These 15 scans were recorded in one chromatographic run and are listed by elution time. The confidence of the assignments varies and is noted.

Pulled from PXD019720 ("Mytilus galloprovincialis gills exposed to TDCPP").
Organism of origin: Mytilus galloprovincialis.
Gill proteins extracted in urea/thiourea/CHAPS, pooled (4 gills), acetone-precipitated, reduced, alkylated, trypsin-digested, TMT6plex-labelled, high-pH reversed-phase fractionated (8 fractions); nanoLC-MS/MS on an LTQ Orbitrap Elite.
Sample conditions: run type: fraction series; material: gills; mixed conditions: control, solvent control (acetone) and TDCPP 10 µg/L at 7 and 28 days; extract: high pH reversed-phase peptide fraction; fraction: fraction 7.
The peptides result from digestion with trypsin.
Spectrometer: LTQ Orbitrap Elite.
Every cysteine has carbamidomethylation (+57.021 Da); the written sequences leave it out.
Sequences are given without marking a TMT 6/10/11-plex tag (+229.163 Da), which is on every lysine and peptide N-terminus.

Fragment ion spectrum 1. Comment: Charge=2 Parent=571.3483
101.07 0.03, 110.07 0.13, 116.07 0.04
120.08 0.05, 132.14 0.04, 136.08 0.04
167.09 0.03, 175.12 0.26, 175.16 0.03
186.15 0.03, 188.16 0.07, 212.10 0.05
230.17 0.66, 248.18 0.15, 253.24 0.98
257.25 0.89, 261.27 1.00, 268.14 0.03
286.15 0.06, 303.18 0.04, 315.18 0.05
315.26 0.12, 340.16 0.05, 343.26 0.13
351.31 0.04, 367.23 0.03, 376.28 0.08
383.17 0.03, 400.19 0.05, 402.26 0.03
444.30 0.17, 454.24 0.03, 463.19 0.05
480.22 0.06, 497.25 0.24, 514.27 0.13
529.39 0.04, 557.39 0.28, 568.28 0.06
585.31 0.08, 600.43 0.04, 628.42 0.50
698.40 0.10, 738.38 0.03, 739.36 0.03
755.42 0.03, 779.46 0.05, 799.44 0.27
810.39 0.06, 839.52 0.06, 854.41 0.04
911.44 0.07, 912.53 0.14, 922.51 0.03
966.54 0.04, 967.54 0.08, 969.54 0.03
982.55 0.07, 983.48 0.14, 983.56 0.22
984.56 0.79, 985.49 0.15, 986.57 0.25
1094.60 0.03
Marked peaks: 175.12 (y1 +R); 303.18 (y2 +Q); 514.27 (y4 +PN); 585.31 (y5 +A); 698.40 (y6 +L); 799.44 (y7 +T); 343.26 (b1 +L); 444.30 (b2 +T); 557.39 (b3 +L); 628.42 (b4 +A); 839.52 (b6 +PN); 286.15 (y2-NH3); 400.19 (y3-NH3); 497.25 (y4-NH3); 568.28 (y5-NH3); 315.26 (a1); 529.39 (a3); 600.43 (a4); 340.16 (int. PNQ); 101.07 (Q immonium); 230.17 (tag ion)
Shortlist:
1. LTLAPNQR (0.99)
Mods: only the fixed ones
Explained intensity: 35%
Bonds covered: 6 of 7
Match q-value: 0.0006

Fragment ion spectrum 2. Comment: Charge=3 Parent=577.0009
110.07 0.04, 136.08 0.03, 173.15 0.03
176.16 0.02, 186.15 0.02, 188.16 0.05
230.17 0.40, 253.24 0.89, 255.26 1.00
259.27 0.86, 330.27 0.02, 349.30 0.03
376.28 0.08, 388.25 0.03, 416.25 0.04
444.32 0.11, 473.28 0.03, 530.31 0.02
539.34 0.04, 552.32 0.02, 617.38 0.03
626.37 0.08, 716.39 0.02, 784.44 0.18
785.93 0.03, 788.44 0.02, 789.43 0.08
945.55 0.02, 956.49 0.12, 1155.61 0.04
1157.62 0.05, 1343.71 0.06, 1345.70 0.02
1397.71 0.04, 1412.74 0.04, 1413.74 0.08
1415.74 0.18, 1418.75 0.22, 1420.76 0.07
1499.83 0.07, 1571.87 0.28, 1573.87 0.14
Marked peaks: 376.28 (y1 +K); 539.34 (y2 +Y); 626.37 (y3 +S); 784.44 (y5 +GT); 956.49 (y7 +GD); 416.25 (b1 +W); 945.55 (b4 +KGD); 473.28 (b4²⁺); 552.32 (b6²⁺ +GT); 388.25 (a1); 136.08 (Y immonium); 230.17 (tag ion)
Shortlist:
1. WKGDGTSYK (0.90)
Mods: only the fixed ones
Explained intensity: 19%
Bonds covered: 6 of 8
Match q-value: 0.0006

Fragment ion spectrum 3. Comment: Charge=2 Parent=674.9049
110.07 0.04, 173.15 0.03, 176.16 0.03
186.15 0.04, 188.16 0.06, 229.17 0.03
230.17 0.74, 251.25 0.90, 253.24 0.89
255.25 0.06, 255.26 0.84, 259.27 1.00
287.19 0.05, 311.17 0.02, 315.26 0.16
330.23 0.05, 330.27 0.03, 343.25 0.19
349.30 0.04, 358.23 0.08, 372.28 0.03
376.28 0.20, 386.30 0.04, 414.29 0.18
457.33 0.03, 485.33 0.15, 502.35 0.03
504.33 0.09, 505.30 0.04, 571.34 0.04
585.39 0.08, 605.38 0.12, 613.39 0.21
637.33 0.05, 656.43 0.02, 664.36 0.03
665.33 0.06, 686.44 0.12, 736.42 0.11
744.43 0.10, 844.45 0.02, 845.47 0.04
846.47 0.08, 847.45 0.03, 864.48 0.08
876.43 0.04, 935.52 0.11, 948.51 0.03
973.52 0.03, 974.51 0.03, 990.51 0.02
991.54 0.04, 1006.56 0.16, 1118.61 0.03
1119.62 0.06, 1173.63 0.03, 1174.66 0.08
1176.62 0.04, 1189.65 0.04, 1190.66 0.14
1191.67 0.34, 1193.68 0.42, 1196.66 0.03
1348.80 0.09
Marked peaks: 376.28 (y1 +K); 504.33 (y2 +Q); 605.38 (y3 +T); 736.42 (y4 +M); 864.48 (y5 +Q); 935.52 (y6 +A); 1006.56 (y7 +A); 343.25 (b1 +L); 414.29 (b2 +A); 485.33 (b3 +A); 613.39 (b4 +Q); 744.43 (b5 +M); 845.47 (b6 +T); 846.47 (y5-H2O); 847.45 (y5-NH3); 315.26 (a1); 386.30 (a2); 457.33 (a3); 585.39 (a4); 1348.80 (parent); 230.17 (tag ion)
Shortlist:
1. LAAQMTQK (0.99)
Mods: only the fixed ones
Explained intensity: 33%
Bonds covered: 7 of 7
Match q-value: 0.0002

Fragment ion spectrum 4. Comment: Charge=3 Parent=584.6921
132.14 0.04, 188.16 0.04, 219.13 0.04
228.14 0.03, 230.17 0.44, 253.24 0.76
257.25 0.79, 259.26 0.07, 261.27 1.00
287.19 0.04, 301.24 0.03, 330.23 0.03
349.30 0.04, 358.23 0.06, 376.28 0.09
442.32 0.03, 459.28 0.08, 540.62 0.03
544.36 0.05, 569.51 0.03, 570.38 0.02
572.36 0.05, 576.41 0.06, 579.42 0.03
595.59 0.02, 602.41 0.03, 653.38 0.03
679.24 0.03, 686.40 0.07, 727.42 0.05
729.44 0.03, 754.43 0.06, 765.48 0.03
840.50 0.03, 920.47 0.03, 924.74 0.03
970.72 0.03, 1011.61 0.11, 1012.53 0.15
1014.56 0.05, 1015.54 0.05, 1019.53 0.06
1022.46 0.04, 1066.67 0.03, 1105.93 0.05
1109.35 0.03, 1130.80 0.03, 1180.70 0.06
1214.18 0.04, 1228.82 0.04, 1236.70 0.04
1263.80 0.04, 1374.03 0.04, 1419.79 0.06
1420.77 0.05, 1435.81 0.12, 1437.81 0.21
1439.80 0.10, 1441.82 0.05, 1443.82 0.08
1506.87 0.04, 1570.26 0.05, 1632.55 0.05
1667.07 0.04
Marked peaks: 376.28 (y1 +K); 1066.67 (y5); 1180.70 (y6 +N); 287.19 (b1 +G); 358.23 (b2 +A); 459.28 (b3 +T); 572.36 (b4 +I); 686.40 (b5 +N); 1019.53 (b8 +AFD); 330.23 (a2); 544.36 (a4); 230.17 (tag ion)
Shortlist:
1. GATINAFDKK (0.90)
Mods: only the fixed ones
Explained intensity: 17%
Bonds covered: 7 of 9
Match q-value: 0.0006

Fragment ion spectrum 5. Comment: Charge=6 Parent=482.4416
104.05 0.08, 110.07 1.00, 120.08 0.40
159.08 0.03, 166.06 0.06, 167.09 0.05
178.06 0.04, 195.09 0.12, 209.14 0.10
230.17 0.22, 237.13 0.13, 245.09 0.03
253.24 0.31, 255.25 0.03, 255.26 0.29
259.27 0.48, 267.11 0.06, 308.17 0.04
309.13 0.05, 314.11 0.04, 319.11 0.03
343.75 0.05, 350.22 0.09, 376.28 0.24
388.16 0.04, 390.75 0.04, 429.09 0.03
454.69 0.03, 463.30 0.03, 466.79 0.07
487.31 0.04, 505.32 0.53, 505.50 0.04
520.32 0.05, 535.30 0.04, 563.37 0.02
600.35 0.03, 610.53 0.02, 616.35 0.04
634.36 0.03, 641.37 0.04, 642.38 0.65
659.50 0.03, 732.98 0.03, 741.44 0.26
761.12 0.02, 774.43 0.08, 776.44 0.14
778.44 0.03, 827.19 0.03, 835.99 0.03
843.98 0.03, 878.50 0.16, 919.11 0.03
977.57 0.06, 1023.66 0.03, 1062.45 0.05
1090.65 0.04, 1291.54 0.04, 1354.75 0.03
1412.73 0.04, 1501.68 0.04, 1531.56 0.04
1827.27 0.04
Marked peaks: 376.28 (y1 +K); 505.32 (y2 +E); 642.38 (y3 +H); 741.44 (y4 +V); 878.50 (y5 +H); 977.57 (y6 +V); 1090.65 (y7 +L); 343.75 (b2²⁺ +KV); 466.79 (b4²⁺ +MD); 616.35 (b7²⁺ +ANN); 487.31 (y2-H2O); 167.09 (int. GH-CO); 195.09 (int. GH); 209.14 (int. VH-CO); 237.13 (int. VH); 267.11 (int. HE); 308.17 (int. GHL); 309.13 (int. NGH); 350.22 (int. LVH); 463.30 (int. HLLV); 104.05 (M immonium); 110.07 (H immonium); 120.08 (F immonium); 230.17 (tag ion)
Shortlist:
1. KVMDANNFNGHLLVHVHEK (0.99)
Mods: only the fixed ones
Explained intensity: 64%
Bonds covered: 10 of 18
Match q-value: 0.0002

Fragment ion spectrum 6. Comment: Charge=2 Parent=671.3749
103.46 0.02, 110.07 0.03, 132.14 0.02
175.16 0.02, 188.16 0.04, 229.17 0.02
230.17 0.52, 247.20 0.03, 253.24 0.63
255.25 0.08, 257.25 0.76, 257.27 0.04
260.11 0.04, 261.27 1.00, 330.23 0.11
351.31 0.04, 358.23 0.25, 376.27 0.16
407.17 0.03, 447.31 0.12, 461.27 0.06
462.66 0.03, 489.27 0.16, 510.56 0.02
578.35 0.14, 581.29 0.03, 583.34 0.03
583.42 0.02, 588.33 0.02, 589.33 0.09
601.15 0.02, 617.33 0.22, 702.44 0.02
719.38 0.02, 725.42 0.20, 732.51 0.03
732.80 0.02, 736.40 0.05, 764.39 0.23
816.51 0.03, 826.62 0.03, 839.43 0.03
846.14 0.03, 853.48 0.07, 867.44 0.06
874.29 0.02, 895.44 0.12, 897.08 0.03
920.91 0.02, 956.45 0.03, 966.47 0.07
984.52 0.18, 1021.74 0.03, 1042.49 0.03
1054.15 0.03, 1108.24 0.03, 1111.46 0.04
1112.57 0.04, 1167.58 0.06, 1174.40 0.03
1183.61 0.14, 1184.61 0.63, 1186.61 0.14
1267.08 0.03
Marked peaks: 376.27 (y1 +K); 447.31 (y2 +A); 578.35 (y3 +M); 725.42 (y4 +F); 853.48 (y5 +Q); 984.52 (y6 +M); 358.23 (b1 +Q); 489.27 (b2 +M); 617.33 (b3 +Q); 764.39 (b4 +F); 895.44 (b5 +M); 966.47 (b6 +A); 330.23 (a1); 461.27 (a2); 589.33 (a3); 736.40 (a4); 867.44 (a5); 407.17 (int. MQF); 230.17 (tag ion)
Shortlist:
1. QMQFMAK (0.99)
Mods: only the fixed ones
Explained intensity: 39%
Bonds covered: 6 of 6
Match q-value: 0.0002

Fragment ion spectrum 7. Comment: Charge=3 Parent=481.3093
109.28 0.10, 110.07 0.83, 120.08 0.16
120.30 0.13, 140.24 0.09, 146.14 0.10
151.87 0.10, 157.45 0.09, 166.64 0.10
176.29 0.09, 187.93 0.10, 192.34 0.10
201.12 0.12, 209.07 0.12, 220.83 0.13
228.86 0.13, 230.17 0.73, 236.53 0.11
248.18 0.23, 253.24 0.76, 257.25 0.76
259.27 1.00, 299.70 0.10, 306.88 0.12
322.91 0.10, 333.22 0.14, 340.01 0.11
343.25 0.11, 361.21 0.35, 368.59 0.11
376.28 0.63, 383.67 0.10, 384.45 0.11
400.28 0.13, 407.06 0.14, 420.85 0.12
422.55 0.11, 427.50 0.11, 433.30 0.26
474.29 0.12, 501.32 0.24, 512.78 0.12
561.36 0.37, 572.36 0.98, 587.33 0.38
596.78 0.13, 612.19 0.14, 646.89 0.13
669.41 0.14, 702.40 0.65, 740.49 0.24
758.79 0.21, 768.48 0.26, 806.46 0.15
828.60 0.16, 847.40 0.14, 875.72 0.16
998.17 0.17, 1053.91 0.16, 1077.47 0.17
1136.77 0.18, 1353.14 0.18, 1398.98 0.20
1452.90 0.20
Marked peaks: 376.28 (y1 +K); 433.30 (y2 +G); 561.36 (y3 +Q); 400.28 (b2 +GL); 501.32 (b3 +T); 572.36 (b4 +A); 669.41 (b5 +P); 768.48 (b6 +V); 740.49 (a6); 230.17 (tag ion)
Shortlist:
1. GLTAPVIQGK (0.99)
Mods: only the fixed ones
Explained intensity: 27%
Bonds covered: 8 of 9
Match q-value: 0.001

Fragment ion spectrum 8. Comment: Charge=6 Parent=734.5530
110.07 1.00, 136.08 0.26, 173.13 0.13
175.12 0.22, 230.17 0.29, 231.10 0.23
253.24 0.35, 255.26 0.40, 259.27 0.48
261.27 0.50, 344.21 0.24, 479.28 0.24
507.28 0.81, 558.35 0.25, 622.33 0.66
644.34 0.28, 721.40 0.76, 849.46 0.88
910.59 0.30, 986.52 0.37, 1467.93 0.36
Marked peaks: 175.12 (y1 +R); 622.33 (y6); 721.40 (y7 +V); 849.46 (y8 +Q); 986.52 (y9 +H); 344.21 (b1 +N); 507.28 (b2 +Y); 644.34 (b3 +H); 479.28 (a2); 231.10 (int. TE); 110.07 (H immonium); 136.08 (Y immonium); 230.17 (tag ion)
Shortlist:
1. NYHTVTEIAYQPYKENSGREPLPGNVHQVGSGFVR (0.60)

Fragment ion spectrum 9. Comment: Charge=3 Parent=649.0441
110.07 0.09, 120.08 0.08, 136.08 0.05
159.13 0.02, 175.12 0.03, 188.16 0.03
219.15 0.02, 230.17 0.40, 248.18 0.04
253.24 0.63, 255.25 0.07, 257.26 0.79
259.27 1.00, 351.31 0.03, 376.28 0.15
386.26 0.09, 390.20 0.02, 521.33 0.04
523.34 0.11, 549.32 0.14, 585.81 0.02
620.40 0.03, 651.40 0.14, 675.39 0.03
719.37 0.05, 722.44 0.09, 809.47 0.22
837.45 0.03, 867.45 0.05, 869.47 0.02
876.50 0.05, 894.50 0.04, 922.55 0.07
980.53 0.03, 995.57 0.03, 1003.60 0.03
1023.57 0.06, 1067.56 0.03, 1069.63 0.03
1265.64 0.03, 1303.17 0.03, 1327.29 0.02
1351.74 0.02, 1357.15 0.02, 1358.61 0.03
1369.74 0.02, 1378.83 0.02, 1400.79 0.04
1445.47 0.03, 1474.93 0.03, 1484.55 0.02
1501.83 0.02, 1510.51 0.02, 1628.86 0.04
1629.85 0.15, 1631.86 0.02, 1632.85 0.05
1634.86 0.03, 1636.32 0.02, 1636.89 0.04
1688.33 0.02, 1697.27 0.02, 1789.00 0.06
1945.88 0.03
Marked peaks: 376.28 (y1 +K); 523.34 (y2 +F); 651.40 (y4 +GA); 722.44 (y5 +A); 809.47 (y6 +S); 922.55 (y7 +I); 1069.63 (y8 +F); 390.20 (b1 +C); 876.50 (b3 +KE); 1023.57 (b4 +F); 1351.74 (b8); 995.57 (a4); 120.08 (F immonium); 230.17 (tag ion)
Shortlist:
1. CKEFISAGAFK (0.99)
Mods: only the fixed ones
Explained intensity: 25%
Bonds covered: 9 of 10
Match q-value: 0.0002

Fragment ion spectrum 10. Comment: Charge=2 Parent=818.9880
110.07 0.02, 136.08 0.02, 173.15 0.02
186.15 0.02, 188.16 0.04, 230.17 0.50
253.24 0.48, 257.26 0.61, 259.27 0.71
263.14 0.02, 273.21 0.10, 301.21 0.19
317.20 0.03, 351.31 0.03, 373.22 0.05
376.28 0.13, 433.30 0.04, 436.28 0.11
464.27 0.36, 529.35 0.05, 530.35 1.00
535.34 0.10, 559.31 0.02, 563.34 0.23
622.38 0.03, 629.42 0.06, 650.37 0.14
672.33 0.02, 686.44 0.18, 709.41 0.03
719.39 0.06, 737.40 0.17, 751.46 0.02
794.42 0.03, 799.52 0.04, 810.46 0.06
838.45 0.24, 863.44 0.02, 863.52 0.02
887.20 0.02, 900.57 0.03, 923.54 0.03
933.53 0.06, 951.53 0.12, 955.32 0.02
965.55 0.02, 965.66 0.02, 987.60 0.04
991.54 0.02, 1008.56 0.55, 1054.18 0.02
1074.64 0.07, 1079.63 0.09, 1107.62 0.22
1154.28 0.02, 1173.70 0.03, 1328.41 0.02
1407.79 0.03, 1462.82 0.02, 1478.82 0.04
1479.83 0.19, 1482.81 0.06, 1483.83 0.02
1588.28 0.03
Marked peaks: 376.28 (y1 +K); 433.30 (y2 +G); 530.35 (y3 +P); 629.42 (y4 +V); 686.44 (y5 +G); 799.52 (y6 +I); 900.57 (y7 +T); 987.60 (y8 +S); 1074.64 (y9 +S); 1173.70 (y10 +V); 301.21 (b1 +A); 464.27 (b2 +Y); 563.34 (b3 +V); 650.37 (b4 +S); 737.40 (b5 +S); 838.45 (b6 +T); 951.53 (b7 +I); 1008.56 (b8 +G); 1107.62 (b9 +V); 719.39 (b5-H2O); 933.53 (b7-H2O); 273.21 (a1); 436.28 (a2); 535.34 (a3); 622.38 (a4); 709.41 (a5); 810.46 (a6); 923.54 (a7); 1079.63 (a9); 263.14 (int. YV); 136.08 (Y immonium); 230.17 (tag ion)
Shortlist:
1. AYVSSTIGVPGK (0.99)
Mods: only the fixed ones
Explained intensity: 65%
Bonds covered: 11 of 11
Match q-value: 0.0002

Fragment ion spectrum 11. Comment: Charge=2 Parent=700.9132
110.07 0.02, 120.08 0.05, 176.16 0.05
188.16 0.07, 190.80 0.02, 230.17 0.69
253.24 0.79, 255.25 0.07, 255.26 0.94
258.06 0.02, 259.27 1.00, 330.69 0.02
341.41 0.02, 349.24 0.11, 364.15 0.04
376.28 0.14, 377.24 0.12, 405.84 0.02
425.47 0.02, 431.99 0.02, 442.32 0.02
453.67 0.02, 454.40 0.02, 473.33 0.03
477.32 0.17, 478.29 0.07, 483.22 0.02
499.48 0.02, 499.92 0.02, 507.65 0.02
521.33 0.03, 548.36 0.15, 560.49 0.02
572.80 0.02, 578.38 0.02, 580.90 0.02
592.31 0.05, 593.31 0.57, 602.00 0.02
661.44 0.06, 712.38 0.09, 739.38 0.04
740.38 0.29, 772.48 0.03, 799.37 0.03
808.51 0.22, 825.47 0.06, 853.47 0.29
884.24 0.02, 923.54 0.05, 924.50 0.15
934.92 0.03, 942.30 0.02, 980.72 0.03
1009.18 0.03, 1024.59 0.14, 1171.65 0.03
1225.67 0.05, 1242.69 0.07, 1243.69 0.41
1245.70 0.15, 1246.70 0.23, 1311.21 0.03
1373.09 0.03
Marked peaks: 376.28 (y1 +K); 477.32 (y2 +T); 548.36 (y3 +A); 661.44 (y4 +L); 808.51 (y5 +F); 923.54 (y6 +D); 1024.59 (y7 +T); 377.24 (b1 +F); 478.29 (b2 +T); 593.31 (b3 +D); 740.38 (b4 +F); 853.47 (b5 +L); 924.50 (b6 +A); 349.24 (a1); 712.38 (a4); 825.47 (a5); 364.15 (int. TDF); 120.08 (F immonium); 230.17 (tag ion)
Shortlist:
1. FTDFLATK (0.99)
Mods: only the fixed ones
Explained intensity: 43%
Bonds covered: 7 of 7
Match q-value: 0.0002

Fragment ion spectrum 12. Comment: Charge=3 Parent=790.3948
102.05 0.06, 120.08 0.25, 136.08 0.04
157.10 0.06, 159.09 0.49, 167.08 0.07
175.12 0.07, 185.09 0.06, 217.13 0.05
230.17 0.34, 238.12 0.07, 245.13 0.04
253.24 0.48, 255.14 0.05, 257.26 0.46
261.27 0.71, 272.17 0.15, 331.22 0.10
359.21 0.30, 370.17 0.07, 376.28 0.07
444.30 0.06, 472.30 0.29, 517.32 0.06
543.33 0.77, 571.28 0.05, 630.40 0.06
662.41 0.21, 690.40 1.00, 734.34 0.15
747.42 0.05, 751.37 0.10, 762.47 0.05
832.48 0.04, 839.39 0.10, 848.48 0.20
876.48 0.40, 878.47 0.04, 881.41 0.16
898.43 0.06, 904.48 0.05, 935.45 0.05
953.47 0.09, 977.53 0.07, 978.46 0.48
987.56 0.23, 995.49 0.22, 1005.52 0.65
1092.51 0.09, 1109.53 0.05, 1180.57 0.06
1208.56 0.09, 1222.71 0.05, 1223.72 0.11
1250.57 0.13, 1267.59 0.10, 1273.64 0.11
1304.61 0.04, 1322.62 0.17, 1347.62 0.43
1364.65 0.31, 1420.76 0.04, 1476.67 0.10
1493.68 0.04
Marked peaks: 175.12 (y1 +R); 272.17 (y2 +P); 751.37 (y5 +YCR); 898.43 (y6 +F); 995.49 (y7 +P); 1109.53 (y8 +N); 1180.57 (y9 +A); 1267.59 (y10 +S); 1364.65 (y11 +P); 1493.68 (y12 +E); 359.21 (b1 +E); 472.30 (b2 +I); 543.33 (b3 +A); 690.40 (b4 +F); 876.48 (b5 +W); 1005.52 (b6 +E); 255.14 (y2-NH3); 571.28 (y4-NH3); 734.34 (y5-NH3); 881.41 (y6-NH3); 978.46 (y7-NH3); 1092.51 (y8-NH3); 1250.57 (y10-NH3); 1347.62 (y11-NH3); 1476.67 (y12-NH3); 331.22 (a1); 444.30 (a2); 662.41 (a4); 848.48 (a5); 977.53 (a6); 157.10 (int. PS-CO); 167.08 (int. PS-H2O); 185.09 (int. PS); 217.13 (int. PF-CO); 245.13 (int. PF); 370.17 (int. PSAN); 102.05 (E immonium); 120.08 (F immonium); 136.08 (Y immonium); 159.09 (W immonium); 230.17 (tag ion)
Shortlist:
1. EIAFWEPSANPFYCRPR (0.99)
Mods: only the fixed ones
Explained intensity: 72%
Bonds covered: 14 of 16
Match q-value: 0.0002

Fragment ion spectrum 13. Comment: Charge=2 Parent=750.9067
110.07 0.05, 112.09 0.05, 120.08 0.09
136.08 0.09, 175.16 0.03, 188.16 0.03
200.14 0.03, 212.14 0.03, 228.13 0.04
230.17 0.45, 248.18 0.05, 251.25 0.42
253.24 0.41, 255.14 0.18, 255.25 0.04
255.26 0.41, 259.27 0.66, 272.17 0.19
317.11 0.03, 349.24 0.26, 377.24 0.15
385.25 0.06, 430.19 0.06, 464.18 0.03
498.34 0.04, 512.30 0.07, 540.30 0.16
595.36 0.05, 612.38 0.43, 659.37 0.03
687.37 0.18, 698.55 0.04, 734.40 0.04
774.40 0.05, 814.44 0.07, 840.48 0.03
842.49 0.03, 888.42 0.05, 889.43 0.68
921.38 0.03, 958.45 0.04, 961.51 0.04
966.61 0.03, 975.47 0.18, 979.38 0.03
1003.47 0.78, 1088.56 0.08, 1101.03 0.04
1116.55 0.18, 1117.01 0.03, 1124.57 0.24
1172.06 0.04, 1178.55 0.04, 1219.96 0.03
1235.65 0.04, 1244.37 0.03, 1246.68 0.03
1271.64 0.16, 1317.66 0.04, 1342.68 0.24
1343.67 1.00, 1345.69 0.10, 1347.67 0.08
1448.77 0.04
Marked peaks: 272.17 (y2 +PR); 385.25 (y3 +I); 498.34 (y4 +I); 612.38 (y5 +N); 814.44 (y7 +SD); 961.51 (y8 +F); 1124.57 (y9 +Y); 377.24 (b1 +F); 540.30 (b2 +Y); 687.37 (b3 +F); 774.40 (b4 +S); 889.43 (b5 +D); 1003.47 (b6 +N); 1116.55 (b7 +I); 255.14 (y2-NH3); 595.36 (y5-NH3); 349.24 (a1); 512.30 (a2); 659.37 (a3); 975.47 (a6); 1088.56 (a7); 200.14 (int. NI-CO); 228.13 (int. NI); 317.11 (int. SDN); 430.19 (int. SDNI); 464.18 (int. FSDN); 112.09 (R-NH3 immonium); 120.08 (F immonium); 136.08 (Y immonium); 230.17 (tag ion)
Shortlist:
1. FYFSDNIIPR (0.99)
Mods: only the fixed ones
Explained intensity: 53%
Bonds covered: 8 of 9
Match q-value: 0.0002

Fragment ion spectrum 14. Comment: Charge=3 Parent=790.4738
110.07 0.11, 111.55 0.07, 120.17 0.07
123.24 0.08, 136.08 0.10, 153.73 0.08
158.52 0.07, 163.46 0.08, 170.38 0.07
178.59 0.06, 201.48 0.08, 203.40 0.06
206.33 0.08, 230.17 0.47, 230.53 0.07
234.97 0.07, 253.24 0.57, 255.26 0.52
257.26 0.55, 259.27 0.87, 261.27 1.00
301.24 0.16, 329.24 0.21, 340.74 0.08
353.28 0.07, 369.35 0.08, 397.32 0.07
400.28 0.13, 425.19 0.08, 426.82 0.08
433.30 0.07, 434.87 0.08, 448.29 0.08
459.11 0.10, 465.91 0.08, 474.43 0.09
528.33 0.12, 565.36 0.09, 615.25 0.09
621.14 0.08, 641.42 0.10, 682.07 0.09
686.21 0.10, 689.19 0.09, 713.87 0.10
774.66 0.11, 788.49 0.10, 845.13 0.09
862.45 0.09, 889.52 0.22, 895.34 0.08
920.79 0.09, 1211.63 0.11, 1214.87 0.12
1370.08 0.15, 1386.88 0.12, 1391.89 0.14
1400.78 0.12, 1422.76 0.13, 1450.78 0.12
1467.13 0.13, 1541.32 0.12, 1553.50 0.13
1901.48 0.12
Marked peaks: 433.30 (y2 +GK); 329.24 (b1 +V); 400.28 (b2 +A); 528.33 (b4 +AG); 641.42 (b5 +I); 788.49 (b6 +F); 889.52 (b7 +T); 301.24 (a1); 136.08 (Y immonium); 230.17 (tag ion)
Shortlist:
1. VAAGIFTYAKDELVGK (0.90)
Mods: only the fixed ones
Explained intensity: 17%
Bonds covered: 7 of 15
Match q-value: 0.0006

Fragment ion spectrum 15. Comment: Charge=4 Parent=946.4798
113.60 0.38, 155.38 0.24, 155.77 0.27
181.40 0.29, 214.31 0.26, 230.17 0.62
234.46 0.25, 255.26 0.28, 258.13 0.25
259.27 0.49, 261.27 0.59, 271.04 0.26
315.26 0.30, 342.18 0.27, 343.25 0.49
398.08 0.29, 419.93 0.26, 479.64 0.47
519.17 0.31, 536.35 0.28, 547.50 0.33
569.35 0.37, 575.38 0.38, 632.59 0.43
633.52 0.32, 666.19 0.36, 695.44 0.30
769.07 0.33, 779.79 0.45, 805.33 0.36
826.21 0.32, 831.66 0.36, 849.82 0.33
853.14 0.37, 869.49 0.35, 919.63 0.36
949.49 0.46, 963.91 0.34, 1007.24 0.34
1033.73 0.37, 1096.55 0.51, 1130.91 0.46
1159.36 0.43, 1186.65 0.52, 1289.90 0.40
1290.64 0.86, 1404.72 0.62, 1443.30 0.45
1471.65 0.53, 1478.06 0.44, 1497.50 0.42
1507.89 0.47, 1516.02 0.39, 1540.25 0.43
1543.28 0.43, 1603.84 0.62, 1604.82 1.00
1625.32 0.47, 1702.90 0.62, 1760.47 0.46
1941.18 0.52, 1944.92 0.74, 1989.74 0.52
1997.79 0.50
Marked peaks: 949.49 (y8); 1096.55 (y9 +F); 1290.64 (y11 +GH); 1603.84 (y14 +SII); 1702.90 (y15 +V); 343.25 (b1 +L); 569.35 (b3 +PE); 869.49 (b6 +VNS); 315.26 (a1); 230.17 (tag ion)
Shortlist:
1. LPEVNSQQNPQDDSEVAVSIIGHFYAMQPAIR (0.90)
Mods: only the fixed ones
Explained intensity: 19%
Bonds covered: 8 of 31
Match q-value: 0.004